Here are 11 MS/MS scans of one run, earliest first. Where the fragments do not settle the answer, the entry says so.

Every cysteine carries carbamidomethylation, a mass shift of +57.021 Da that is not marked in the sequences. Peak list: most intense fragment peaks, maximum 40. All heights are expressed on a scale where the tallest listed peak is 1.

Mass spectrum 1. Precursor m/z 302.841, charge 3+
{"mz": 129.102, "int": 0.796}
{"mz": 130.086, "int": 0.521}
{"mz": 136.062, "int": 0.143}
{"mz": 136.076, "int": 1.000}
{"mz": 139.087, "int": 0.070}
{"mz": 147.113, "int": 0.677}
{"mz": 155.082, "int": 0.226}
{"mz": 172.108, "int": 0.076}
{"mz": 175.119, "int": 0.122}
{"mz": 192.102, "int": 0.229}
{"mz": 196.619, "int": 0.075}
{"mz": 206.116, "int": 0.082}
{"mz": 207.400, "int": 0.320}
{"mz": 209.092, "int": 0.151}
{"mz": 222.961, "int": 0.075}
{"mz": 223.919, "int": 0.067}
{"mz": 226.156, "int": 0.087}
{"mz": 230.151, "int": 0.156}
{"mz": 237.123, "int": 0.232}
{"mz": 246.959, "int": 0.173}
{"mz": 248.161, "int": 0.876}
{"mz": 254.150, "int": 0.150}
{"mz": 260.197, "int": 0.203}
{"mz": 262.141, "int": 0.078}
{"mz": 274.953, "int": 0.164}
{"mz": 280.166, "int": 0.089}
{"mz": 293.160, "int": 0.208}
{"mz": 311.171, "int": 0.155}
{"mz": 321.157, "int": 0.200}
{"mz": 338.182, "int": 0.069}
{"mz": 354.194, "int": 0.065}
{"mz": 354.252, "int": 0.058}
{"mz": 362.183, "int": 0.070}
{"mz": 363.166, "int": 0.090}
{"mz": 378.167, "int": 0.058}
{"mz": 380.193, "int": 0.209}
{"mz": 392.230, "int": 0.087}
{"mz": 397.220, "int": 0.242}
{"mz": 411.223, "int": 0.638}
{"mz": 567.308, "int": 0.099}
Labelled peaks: 129.102 (y1-H2O), 130.086 (y1-NH3), 136.076 (imm Y), 147.113 (y1), 155.082 (int(PG)), 206.116 (y3++), 226.156 (int(KP)), 230.151 (y2-H2O), 248.161 (y2), 254.150 (int(PGV)), 380.193 (b4-NH3), 397.220 (b4), 411.223 (y3)
Peptide candidates:
1. NKPGVYTK (90%)
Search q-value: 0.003; Order not shown by the fragments: N1-G4

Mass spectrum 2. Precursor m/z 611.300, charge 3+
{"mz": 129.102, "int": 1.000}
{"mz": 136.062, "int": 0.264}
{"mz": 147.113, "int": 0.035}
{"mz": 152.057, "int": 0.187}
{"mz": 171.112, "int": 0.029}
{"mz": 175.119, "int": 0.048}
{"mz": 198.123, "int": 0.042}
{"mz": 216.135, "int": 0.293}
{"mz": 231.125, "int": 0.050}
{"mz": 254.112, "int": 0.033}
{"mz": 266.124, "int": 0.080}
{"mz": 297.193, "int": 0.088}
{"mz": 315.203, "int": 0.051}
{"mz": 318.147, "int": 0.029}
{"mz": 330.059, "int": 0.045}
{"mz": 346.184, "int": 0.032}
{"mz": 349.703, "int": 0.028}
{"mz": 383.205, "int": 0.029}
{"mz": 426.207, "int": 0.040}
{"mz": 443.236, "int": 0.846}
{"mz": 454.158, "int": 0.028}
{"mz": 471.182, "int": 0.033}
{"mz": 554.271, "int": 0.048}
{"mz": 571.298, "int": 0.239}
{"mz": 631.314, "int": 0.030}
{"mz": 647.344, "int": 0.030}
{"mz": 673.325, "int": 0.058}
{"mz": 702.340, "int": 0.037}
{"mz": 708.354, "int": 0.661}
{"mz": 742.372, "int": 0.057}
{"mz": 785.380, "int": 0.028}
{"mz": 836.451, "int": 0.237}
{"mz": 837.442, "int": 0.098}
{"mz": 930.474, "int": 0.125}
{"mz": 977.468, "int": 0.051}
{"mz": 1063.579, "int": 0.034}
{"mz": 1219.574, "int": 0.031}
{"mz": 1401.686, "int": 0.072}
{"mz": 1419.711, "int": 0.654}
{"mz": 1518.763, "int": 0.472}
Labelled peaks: 175.119 (y1), 198.123 (b2-H2O), 216.135 (b2), 266.124 (int(HQ)), 297.193 (b3-H2O), 315.203 (b3), 346.184 (y4), 426.207 (y5-NH3), 443.236 (y5), 554.271 (y6-NH3), 571.298 (y6), 647.344 (y12++), 708.354 (y7), 785.380 (b8-H3PO4), 836.451 (y8), 1063.579 (y10), 1419.711 (y14-H3PO4)
Peptide candidates:
1. SKVGS(ph)TENIKHQPGGGR (90%)
2. SKVGST(ph)ENIKHQPGGGR (5%)
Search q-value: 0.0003; Protein: Microtubule-associated protein 4 (Map4, P27546); Residues: 910-926; Taxon: Mus musculus; Order not shown by the fragments: S1-K2, G4-S5, T6-E7, N8-I9

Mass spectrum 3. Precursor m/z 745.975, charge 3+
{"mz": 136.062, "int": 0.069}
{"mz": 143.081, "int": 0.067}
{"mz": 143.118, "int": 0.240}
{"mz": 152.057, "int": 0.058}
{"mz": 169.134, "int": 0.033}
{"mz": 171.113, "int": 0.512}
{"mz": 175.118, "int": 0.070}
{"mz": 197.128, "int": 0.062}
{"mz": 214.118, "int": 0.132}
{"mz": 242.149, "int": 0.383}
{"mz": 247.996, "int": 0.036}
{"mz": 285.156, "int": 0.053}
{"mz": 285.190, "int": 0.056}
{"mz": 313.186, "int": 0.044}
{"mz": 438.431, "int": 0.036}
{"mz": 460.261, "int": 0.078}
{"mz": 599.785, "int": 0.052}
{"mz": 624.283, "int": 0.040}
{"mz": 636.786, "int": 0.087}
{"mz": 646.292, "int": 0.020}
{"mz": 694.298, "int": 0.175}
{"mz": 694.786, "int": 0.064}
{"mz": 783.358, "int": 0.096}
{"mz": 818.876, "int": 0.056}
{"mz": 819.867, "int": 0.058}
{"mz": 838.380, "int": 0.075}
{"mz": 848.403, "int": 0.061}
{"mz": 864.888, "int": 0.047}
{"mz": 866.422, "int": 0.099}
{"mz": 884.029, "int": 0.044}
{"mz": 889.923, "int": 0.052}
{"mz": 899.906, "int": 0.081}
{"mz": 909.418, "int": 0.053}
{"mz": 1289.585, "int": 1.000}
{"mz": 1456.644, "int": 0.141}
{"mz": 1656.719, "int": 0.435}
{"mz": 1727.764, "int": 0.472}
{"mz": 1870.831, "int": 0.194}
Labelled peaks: 143.081 (int(AA)), 143.118 (a2), 171.113 (b2), 175.118 (y1), 214.118 (int(AAA)), 242.149 (b3), 285.156 (int(AAAA)), 285.190 (a4), 313.186 (b4), 460.261 (y3), 848.403 (y7-H2O), 866.422 (y7), 1289.585 (y11-H3PO4)
Peptide candidates:
1. VAAAAGSGPS(ph)PPCS(ph)PGHDRER (60%)
2. VAAAAGS(ph)GPSPPCS(ph)PGHDRER (25%)
3. VAAAAGS(ph)GPS(ph)PPCSPGHDRER (5%)
Protein: Phosphatidylinositol 4-kinase type 2-alpha (Pi4k2a, Q2TBE6); Residues: 38-58; Taxon: Mus musculus

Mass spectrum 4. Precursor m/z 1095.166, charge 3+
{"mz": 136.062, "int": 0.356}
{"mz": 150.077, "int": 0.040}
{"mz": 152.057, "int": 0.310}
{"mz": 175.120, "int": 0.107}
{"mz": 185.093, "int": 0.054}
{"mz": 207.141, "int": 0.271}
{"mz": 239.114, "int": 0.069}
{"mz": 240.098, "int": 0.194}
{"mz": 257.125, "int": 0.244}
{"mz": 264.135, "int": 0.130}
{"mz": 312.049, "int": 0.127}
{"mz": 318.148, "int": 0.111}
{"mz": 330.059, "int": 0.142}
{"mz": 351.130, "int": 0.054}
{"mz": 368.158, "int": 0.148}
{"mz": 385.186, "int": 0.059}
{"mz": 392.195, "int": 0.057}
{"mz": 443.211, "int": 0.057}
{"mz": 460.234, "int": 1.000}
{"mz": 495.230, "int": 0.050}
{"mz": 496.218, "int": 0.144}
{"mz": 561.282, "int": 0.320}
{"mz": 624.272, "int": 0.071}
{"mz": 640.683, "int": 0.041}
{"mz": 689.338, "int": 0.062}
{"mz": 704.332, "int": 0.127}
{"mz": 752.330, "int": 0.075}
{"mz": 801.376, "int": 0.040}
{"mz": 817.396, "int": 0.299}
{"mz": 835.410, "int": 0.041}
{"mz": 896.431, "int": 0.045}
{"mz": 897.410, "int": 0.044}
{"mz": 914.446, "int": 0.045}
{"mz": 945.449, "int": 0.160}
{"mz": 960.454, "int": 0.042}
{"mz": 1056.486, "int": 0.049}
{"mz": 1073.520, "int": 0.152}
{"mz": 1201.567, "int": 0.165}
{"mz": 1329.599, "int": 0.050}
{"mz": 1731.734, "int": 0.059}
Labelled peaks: 175.120 (y1), 185.093 (b2), 257.125 (int(QQ)), 385.186 (int(QQQ)), 443.211 (y4-NH3), 460.234 (y4), 561.282 (y5), 689.338 (y6), 704.332 (b7-H3PO4), 817.396 (y7), 945.449 (y8), 960.454 (b9-H3PO4), 1056.486 (y9-NH3), 1073.520 (y9), 1201.567 (y10)
Peptide candidates:
1. SPS(ph)PPQQQQQQQQQQQQQQQQQTPGMR (80%)
2. S(ph)PSPPQQQQQQQQQQQQQQQQQTPGMR (10%)
Protein: Rho GTPase-activating protein 17 (Arhgap17, Q3UIA2); Residues: 669-695; Taxon: Mus musculus

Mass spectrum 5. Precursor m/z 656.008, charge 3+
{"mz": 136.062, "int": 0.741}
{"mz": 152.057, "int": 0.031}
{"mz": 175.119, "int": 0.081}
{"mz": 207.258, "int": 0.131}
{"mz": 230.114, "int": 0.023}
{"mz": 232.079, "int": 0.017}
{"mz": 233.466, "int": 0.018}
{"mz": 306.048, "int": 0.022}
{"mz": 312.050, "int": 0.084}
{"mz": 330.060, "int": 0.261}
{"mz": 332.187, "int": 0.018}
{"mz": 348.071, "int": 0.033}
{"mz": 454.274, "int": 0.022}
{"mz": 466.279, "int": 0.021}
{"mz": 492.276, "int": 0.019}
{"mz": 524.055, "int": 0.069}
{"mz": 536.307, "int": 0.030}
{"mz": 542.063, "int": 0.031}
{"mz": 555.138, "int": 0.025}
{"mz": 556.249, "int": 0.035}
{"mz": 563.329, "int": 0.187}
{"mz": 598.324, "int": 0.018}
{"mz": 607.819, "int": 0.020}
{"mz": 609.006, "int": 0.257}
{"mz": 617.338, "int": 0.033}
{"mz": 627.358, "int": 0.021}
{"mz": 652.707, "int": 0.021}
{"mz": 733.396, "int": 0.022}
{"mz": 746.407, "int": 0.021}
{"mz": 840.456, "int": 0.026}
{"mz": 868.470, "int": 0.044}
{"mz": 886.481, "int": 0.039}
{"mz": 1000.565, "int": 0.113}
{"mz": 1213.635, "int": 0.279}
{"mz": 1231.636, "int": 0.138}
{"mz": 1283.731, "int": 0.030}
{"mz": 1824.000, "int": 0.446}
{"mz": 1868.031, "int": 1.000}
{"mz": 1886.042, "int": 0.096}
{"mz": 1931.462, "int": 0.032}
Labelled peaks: 175.119 (y1), 230.114 (b3), 466.279 (y4), 492.276 (y9-NH3++), 536.307 (y10++), 563.329 (y5), 627.358 (b6), 868.470 (b9-H3PO4), 886.481 (y8-NH3), 1000.565 (y9)
Peptide candidates:
1. AASIQRTS(ph)APPSRPPPPR (55%)
2. AASIQRT(ph)SAPPSRPPPPR (35%)
Protein: Bridging integrator 2 (Bin2, D3Z6Q9); Residues: 401-418; Taxon: Mus musculus

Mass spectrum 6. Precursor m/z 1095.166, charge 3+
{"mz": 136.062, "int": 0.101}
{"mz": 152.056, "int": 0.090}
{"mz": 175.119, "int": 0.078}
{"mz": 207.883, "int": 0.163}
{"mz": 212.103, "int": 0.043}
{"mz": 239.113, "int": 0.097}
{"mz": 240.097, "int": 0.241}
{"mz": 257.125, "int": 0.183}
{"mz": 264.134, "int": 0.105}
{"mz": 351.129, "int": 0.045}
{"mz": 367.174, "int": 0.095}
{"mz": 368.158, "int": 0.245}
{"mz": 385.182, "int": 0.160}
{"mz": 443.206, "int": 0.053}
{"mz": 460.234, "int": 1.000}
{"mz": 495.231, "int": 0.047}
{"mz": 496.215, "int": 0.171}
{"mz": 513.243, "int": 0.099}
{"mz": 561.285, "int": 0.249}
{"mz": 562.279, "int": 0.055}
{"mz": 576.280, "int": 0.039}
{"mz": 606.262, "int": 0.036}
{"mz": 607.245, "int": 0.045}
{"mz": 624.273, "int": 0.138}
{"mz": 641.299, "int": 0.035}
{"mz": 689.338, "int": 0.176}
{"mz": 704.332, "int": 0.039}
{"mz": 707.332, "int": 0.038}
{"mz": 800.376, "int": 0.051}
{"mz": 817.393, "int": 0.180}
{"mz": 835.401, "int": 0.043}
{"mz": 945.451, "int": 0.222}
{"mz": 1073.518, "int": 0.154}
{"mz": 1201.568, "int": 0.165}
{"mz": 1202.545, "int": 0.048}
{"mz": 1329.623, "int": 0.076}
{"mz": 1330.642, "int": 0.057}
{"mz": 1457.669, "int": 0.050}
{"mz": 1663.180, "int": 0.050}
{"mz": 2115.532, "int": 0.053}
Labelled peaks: 175.119 (y1), 257.125 (int(QQ)), 385.182 (int(QQQ)), 443.206 (y4-NH3), 460.234 (y4), 513.243 (int(QQQQ)), 561.285 (y5), 576.280 (b6-H3PO4), 689.338 (y6), 704.332 (b7-H3PO4), 800.376 (y7-NH3), 817.393 (y7), 945.451 (y8), 1073.518 (y9), 1201.568 (y10), 1329.623 (y11), 1457.669 (y12)
Peptide candidates:
1. SPS(ph)PPQQQQQQQQQQQQQQQQQTPGMR (45%)
2. S(ph)PSPPQQQQQQQQQQQQQQQQQTPGMR (45%)
Protein: Rho GTPase-activating protein 17 (Arhgap17, Q3UIA2); Residues: 669-695; Taxon: Mus musculus

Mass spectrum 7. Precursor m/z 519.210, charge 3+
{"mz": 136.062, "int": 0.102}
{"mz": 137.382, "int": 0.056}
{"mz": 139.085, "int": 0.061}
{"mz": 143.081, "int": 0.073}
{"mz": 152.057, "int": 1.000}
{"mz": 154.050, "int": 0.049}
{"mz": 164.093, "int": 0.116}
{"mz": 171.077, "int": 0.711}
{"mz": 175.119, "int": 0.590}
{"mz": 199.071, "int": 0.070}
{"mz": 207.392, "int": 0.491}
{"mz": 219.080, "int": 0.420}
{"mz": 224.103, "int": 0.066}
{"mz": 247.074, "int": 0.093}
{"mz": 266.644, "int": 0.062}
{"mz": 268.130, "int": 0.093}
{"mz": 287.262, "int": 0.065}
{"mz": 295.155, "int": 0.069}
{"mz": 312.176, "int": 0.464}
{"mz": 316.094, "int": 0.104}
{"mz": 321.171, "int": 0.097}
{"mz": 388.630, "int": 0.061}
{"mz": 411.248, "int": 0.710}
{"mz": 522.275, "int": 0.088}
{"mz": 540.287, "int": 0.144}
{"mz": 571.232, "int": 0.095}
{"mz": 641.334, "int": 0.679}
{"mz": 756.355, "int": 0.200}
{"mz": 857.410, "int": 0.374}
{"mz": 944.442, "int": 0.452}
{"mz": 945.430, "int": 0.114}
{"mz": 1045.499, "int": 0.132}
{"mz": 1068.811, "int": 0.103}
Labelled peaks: 175.119 (y1), 219.080 (a2), 247.074 (b2), 312.176 (y2), 316.094 (b3-H3PO4), 321.171 (y5++), 411.248 (y3), 522.275 (y4-H2O), 540.287 (y4), 641.334 (y5), 756.355 (y6), 857.410 (y7), 944.442 (y8)
Peptide candidates:
1. DMS(ph)PTSTDTEVHR (99%)
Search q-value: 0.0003; Protein: AHNAK nucleoprotein 2 (Ahnak2, A0A7N9VR94); Residues: 284-296; Taxon: Mus musculus; Order not shown by the fragments: D1-M2, S3-T5

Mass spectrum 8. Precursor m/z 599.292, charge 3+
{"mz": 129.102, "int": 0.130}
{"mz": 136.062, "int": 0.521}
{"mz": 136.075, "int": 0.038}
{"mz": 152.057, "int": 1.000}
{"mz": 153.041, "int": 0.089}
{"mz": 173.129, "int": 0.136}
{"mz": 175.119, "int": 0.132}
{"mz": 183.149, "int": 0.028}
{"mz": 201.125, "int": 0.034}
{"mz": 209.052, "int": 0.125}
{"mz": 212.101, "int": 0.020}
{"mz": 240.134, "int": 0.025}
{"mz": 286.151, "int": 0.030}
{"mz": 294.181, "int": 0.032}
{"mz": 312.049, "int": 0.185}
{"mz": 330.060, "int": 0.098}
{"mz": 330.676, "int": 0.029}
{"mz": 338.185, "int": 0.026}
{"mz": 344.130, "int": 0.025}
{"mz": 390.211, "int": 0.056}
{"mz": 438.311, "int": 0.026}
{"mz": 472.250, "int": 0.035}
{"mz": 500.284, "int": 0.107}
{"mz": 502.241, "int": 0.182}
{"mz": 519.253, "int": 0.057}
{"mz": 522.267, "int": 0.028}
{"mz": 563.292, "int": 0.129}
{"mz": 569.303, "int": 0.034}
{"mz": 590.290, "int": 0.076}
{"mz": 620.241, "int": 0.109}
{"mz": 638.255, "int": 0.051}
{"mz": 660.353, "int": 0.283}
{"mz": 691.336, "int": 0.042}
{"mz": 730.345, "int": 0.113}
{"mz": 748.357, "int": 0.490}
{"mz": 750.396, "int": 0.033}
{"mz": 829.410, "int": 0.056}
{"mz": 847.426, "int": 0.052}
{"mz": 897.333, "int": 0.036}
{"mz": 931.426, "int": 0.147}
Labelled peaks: 175.119 (y1), 286.151 (y2-NH3), 390.211 (y3), 519.253 (y4), 590.290 (y5), 620.241 (b6-H2O), 638.255 (b6), 691.336 (y6), 730.345 (y7-H2O), 748.357 (y7), 829.410 (y8-H2O), 847.426 (y8), 931.426 (b9-H2O)
Peptide candidates:
1. KASS(ph)PSPLTVGTAESQR (55%)
2. KASSPS(ph)PLTVGTAESQR (25%)
3. KAS(ph)SPSPLTVGTAESQR (20%)
Protein: mRNA-decapping enzyme 1A (Dcp1a, Q91YD3); Residues: 540-556; Taxon: Mus musculus

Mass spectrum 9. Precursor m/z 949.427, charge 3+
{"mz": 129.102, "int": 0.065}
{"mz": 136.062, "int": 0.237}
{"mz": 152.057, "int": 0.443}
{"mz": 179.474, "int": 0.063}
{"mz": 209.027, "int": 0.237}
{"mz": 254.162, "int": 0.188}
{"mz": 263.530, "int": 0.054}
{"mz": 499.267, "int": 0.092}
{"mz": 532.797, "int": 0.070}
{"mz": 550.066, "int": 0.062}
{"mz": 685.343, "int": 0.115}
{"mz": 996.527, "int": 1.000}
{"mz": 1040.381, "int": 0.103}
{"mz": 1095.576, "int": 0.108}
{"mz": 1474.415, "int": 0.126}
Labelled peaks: 254.162 (b2), 685.343 (y5-H2O), 996.527 (y8), 1040.381 (b9-H3PO4), 1095.576 (y9)
Peptide candidates:
1. RPNEDS(ph)DEDEEKGAVVPPVHDIYR (60%)
2. anything else (40%)

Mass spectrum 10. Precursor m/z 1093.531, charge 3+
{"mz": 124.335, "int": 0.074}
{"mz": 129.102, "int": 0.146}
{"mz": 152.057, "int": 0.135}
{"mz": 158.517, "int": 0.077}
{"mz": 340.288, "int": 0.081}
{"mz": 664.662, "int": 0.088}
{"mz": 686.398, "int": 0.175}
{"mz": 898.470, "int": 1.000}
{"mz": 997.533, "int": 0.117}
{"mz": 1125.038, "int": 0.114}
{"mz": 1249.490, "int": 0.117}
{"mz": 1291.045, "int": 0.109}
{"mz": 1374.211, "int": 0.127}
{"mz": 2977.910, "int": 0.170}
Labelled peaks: 686.398 (y7), 898.470 (y9), 997.533 (y10)
Peptide candidates:
1. (pyro)-QQSTGSDRLSQT(ph)PESLDFLKVPDQGVAGVR (20%)
2. (pyro)-QQSTGS(ph)DRLSQTPESLDFLKVPDQGVAGVR (10%)
3. (pyro)-QQSTGSDRLS(ph)QTPESLDFLKVPDQGVAGVR (10%)
4. (pyro)-QQS(ph)TGSDRLSQTPESLDFLKVPDQGVAGVR (10%)
5. anything else (50%)

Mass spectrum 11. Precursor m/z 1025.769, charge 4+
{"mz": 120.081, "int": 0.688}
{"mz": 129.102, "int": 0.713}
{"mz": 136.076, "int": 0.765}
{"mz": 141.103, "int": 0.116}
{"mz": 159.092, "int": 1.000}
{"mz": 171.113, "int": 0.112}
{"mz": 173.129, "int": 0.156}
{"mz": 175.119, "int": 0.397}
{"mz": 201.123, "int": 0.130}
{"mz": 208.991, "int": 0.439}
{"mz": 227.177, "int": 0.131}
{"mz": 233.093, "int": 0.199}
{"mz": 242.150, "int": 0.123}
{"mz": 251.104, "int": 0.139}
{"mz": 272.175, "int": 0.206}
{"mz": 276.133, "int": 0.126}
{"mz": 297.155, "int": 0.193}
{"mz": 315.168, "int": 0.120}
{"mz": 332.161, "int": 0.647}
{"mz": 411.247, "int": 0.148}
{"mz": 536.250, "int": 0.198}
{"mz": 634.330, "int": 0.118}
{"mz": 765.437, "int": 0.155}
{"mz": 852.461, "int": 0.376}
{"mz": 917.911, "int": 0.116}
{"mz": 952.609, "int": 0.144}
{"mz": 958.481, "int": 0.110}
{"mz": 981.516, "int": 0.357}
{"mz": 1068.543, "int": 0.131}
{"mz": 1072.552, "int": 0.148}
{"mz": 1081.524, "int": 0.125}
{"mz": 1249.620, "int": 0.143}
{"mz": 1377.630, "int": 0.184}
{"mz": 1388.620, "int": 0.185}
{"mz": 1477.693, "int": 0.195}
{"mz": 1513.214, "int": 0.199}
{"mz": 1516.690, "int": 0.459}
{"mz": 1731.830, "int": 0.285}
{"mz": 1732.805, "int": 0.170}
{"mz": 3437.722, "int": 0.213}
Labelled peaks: 120.081 (imm F), 136.076 (imm Y), 159.092 (imm W), 171.113 (int(IG)), 173.129 (int(SI-CO)), 175.119 (y1), 201.123 (int(SI)), 227.177 (int(IL)), 233.093 (b2-H2O), 251.104 (b2), 276.133 (int(FQ)), 315.168 (int(IGGS)), 332.161 (b3-H2O), 411.247 (y3), 536.250 (b4), 765.437 (y7), 852.461 (y8), 981.516 (y9), 1081.524 (y18++), 1388.620 (y12), 1516.690 (y13), 1731.830 (y15)
Peptide candidates:
1. YSVWIGGSILASLSTFQQMWISKQEYDESGPSIVHR (90%)
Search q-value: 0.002; Order not shown by the fragments: Y1-S2, V3-W4, I5-Q18, M19-I21, S22-K23, E25-D27, G30-I33, V34-H35

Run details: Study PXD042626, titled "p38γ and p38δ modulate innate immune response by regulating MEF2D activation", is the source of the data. Species of origin: Mus musculus. The study asks which substrates the alternative p38 kinases p38γ and p38δ phosphorylate in LPS-stimulated macrophages, using mice expressing kinase-inactive p38γ and lacking p38δ (KIKO), double knockout mice and wild type. Peritoneal macrophages, unstimulated or LPS-stimulated, were compared by phosphoproteomics in triplicate. Peritoneal macrophage lysate (0.5 mg) reduced with TCEP, alkylated with chloroacetamide, trypsin digested; TiO2 phosphopeptide enrichment, HLB desalting; nano reversed-phase LC 240-min gradient, Q Exactive, top-12 data-dependent HCD; PEAKS search. The peptides come from proteins digested with trypsin. Recorded on Q Exactive HF.